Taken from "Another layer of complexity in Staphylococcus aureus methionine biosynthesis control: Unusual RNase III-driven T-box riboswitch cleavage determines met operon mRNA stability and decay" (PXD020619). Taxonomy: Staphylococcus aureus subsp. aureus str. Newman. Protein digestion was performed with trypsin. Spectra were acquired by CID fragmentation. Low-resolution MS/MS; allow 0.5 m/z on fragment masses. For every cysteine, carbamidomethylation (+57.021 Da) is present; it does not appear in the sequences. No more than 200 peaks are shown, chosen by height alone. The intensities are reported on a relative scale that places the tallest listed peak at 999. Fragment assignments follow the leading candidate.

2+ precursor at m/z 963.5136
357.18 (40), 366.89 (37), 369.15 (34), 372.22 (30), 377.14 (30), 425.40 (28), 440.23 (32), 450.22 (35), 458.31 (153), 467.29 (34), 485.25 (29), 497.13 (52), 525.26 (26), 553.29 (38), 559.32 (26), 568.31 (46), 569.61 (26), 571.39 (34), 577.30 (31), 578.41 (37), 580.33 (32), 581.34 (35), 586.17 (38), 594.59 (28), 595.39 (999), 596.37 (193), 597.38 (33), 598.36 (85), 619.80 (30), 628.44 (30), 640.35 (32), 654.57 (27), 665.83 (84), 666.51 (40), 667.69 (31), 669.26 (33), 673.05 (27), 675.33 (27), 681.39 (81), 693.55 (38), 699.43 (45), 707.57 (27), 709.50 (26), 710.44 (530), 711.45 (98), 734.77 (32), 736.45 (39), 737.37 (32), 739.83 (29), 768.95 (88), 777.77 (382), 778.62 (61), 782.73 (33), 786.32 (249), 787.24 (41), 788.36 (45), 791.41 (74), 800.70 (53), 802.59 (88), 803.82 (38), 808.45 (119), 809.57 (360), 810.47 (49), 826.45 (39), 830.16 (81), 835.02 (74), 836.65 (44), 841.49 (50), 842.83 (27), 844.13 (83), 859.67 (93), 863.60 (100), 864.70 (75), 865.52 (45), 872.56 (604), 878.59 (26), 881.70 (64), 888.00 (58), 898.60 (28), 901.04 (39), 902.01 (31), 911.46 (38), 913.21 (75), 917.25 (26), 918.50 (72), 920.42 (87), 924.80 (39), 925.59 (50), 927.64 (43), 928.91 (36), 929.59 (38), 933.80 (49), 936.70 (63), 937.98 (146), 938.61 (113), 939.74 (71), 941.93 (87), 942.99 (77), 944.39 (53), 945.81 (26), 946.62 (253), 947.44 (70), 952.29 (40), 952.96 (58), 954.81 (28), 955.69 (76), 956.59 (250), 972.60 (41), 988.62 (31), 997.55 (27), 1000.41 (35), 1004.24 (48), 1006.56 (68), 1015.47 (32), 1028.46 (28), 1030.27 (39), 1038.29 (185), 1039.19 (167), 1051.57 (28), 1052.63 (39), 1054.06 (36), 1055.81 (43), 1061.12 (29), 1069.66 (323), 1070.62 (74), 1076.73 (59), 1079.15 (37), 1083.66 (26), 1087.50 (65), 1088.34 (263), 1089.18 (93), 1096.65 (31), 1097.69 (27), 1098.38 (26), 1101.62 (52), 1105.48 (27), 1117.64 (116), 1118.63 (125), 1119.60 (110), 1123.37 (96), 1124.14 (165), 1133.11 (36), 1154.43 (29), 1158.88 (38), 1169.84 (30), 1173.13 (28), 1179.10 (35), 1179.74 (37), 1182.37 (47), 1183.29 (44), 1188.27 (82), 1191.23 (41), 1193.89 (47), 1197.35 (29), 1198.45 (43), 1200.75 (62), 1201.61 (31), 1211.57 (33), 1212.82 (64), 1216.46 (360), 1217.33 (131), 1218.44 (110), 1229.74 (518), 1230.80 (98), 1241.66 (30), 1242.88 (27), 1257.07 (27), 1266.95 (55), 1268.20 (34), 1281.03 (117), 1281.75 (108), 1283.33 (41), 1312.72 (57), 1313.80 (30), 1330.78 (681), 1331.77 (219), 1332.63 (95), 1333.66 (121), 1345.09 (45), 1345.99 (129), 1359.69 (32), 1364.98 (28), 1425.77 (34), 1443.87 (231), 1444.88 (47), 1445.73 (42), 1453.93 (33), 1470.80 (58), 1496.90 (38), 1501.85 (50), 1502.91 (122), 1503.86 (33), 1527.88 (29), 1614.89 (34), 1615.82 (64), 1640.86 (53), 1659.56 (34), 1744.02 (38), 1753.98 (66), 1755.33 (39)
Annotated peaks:
ion	m/z
b4	425.40
b6	595.39
b6 iso1	596.37
b7	710.44
b7 iso1	711.45
y6	802.59
b8	809.57
b8 iso1	810.47
b14(2+)	830.16
y8	1117.64
y9	1216.46
y9 iso1	1217.33
y12	1501.85
y13	1614.89
b14-H2O	1640.86
b15-H2O	1753.98
Candidate: TPILGLDVWEHAYYLK(+8)
Chance of being right: 98%
Competing matches: none
Mods: a heavy SILAC label on K16
Molecular formula: C87[13C]6H136N18[15N]2O24
Precursor mass error: -2.7 ppm
Matched intensity: 20%
Protein: Superoxide dismutase [Mn/Fe] 1 (sodA, P0A0J1)
Species: Staphylococcus aureus
Neutral mass: 1925.013 Da
Stretches of unproven order: T1-I3, G5-L6, W9-E10, H11-Y14, L15-K16